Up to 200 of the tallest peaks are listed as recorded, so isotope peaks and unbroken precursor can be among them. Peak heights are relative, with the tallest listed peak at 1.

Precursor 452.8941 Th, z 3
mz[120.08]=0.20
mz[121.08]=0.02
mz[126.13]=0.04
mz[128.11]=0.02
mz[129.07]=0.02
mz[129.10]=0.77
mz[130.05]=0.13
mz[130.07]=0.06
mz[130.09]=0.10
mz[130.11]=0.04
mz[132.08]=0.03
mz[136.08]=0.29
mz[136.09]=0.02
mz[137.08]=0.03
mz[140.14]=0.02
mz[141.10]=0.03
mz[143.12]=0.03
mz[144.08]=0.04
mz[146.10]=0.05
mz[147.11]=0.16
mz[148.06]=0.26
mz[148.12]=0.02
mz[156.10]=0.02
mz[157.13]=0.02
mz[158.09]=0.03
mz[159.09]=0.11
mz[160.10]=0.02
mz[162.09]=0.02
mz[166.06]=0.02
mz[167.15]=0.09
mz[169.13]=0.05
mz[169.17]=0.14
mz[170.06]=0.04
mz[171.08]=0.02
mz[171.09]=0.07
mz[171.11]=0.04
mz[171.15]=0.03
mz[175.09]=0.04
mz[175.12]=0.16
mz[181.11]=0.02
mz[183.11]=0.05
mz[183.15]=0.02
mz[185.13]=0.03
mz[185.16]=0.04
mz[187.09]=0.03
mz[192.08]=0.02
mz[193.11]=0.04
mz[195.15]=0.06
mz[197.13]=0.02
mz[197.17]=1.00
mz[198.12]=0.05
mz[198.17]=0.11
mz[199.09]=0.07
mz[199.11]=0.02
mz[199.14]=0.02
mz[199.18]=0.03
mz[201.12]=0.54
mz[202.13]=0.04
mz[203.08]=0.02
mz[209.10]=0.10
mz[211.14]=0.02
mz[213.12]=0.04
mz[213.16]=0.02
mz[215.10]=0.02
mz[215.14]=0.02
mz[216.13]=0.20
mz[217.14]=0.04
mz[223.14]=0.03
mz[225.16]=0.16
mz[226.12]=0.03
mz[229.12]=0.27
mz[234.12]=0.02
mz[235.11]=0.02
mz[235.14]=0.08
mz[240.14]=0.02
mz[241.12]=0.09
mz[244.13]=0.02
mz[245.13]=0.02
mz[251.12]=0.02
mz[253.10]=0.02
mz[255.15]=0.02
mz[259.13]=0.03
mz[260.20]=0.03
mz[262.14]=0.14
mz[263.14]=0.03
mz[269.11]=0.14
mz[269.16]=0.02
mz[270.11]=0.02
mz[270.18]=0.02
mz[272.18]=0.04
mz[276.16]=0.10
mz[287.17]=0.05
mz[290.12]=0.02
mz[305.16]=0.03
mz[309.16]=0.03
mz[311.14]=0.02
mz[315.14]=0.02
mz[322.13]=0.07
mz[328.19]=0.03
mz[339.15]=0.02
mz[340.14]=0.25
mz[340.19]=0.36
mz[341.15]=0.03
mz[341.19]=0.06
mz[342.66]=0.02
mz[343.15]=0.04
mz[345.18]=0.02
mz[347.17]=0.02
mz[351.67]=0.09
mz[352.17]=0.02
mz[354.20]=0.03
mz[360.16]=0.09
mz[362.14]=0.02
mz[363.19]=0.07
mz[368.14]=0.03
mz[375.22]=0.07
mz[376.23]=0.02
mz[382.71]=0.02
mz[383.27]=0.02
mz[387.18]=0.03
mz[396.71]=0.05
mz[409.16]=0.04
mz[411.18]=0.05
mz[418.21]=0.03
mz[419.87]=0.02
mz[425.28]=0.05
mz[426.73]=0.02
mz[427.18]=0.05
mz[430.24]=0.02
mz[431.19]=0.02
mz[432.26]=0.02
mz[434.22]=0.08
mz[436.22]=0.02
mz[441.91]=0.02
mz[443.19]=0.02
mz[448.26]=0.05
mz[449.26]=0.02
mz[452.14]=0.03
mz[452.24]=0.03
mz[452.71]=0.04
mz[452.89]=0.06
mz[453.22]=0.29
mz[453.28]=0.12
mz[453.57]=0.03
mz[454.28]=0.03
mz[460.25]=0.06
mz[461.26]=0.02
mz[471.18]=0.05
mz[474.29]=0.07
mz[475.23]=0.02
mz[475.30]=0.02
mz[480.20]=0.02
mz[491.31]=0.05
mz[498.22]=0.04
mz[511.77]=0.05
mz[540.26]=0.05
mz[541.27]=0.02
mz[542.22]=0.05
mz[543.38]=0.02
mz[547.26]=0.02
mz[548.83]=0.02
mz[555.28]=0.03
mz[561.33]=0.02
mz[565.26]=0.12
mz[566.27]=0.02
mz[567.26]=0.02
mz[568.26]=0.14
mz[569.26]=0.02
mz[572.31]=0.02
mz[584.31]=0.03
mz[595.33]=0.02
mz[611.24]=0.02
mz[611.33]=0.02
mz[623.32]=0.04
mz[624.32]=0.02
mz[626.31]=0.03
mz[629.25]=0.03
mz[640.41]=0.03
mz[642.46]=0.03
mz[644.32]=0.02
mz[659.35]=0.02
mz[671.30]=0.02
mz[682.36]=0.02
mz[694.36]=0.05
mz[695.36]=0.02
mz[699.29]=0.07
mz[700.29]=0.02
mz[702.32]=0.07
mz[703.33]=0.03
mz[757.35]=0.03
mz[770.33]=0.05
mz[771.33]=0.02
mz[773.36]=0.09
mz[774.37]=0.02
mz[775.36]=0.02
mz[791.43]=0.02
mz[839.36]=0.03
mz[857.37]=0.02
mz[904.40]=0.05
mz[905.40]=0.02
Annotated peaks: y1-18 130.05 | y1 148.06 | a2 197.17 | a2 M+1 198.17 | y4-17^2 209.10 | b2 225.16 | y2-17 259.13 | y2 276.16 | int MAS 290.12 | int VDL 328.19 | int MAH 340.14 | b3 340.19 | int MAH M+1 341.15 | b3 M+1 341.19 | y6-18^2 342.66 | y6-17^2 343.15 | y3-18 345.18 | y6^2 351.67 | y6^2 M+1 352.17 | int DLM 360.16 | y3 363.19 | y7^2 387.18 | b7^2 396.71 | int AHMA 411.18 | int MASK 418.21 | int HMAS 427.18 | int DLMA 431.19 | y4 434.22 | precursor^3 452.89 | int LMAH 453.22 | int MAHM 471.18 | y5-18 547.26 | y5 565.26 | y5 M+1 566.27 | b5 584.31 | y6 702.32 | y6 M+1 703.33 | y7 773.36 | y8 904.40 | y8 M+1 905.40
Proposed peptide: (+26.02)-VVDLMAHMASKE
How sure: strong, 85%
Runners-up: another sequence or form (very weak, 15%)
Modified residues: an acetaldehyde adduct on the N-terminus; Calculated monoisotopic mass: 1355.6577 Da; Order not fixed by the main ion series: V1-V2

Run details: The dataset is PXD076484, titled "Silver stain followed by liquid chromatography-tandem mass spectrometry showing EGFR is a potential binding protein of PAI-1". Derived from Homo sapiens. Sample details: strain: Panc-1; material: pancreatic ductal adenocarcinoma cells; treatment: pull-down with bait Flag-PAI-1; extract: anti-Flag immunoprecipitate. Digested with trypsin. The instrument was Q Exactive Plus, and the fragmentation method was HCD.